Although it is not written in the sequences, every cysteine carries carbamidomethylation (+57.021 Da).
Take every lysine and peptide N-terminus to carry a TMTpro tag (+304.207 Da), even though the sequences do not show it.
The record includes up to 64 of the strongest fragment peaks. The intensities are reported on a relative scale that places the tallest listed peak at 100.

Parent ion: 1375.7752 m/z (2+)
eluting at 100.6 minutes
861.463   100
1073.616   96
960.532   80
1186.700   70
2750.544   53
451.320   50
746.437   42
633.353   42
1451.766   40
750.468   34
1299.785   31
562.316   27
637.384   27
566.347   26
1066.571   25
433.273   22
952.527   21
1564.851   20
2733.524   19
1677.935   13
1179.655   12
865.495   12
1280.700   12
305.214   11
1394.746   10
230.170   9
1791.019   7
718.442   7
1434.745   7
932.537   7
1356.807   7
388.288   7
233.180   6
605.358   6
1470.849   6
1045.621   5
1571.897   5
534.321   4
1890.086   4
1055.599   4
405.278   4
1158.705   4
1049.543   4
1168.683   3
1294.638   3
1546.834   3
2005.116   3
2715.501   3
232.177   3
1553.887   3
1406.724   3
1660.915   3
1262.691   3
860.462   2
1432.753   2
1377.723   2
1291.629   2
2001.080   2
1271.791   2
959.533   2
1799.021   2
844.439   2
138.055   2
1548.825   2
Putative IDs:
* QEAIDVLLLGNTLNSDLADK | high, 99%
Elemental formula: C108[13C]14H206N26[15N]4O40; Calculated monoisotopic mass: 2749.5359 Da; Error: -0.0 ppm; Explained intensity: 94%; Backbone bonds with an ion: 19 of 19; Protein match: Synaptojanin-1 (Synj1, Q62910); Taxon: Rattus norvegicus; Residues whose order the peaks leave open: none
Peaks accounted for:
305.214 → tag ion
405.278 → a1
433.273 → b1
451.320 → y1
534.321 → a2
562.316 → b2
566.347 → y2
605.358 → a3
633.353 → b3
637.384 → y3
718.442 → a4
746.437 → b4
750.468 → y4
844.439 → b5-NH3
861.463 → b5
865.495 → y5
932.537 → a6
952.527 → y6
960.532 → b6
1045.621 → a7
1049.543 → y7-NH3
1055.599 → b7-H2O
1066.571 → y7
1073.616 → b7
1158.705 → a8
1168.683 → b8-H2O
1179.655 → y8
1186.700 → b8
1262.691 → y9-H2O
1271.791 → a9
1280.700 → y9
1299.785 → b9
1356.807 → b10
1377.723 → y10-NH3
1394.746 → y10
1434.745 → y11-NH3
1451.766 → y11
1470.849 → b11
1546.834 → y12-H2O
1553.887 → b12-H2O
1564.851 → y12
1571.897 → b12
1660.915 → y13-NH3
1677.935 → y13
1791.019 → y14
1799.021 → b14
1890.086 → y15
2001.080 → b16
2005.116 → y16
2750.544 → precursor

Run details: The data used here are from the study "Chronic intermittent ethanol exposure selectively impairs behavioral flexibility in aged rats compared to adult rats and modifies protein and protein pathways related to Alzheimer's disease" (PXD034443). The sample material stems from Rattus norvegicus. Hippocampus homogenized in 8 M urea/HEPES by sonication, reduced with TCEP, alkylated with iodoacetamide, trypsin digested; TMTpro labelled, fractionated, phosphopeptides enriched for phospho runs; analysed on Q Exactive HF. Protease for the digest: trypsin. Data acquired on Q Exactive HF.